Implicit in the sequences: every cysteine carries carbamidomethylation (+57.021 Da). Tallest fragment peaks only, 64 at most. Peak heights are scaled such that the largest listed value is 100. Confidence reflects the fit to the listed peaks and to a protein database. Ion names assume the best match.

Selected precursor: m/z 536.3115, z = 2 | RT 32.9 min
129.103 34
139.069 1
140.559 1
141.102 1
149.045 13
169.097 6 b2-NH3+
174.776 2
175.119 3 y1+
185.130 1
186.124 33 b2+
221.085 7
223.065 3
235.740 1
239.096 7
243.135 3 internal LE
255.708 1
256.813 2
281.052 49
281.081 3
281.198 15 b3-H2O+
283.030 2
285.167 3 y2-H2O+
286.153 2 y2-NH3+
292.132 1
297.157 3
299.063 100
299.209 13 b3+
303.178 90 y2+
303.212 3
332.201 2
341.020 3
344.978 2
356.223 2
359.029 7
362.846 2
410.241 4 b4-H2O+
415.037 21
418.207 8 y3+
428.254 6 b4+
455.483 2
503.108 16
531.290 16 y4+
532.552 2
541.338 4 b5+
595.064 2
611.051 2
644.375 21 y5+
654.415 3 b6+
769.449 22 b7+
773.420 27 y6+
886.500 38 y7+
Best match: GKLELLDQR [99%]
Intensity explained: 51% | Organism: Homo sapiens | Precursor neutral mass: 1070.608 Da

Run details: Material from Homo sapiens was analysed. Enzyme used for proteolysis: trypsin. Fragmentation: HCD.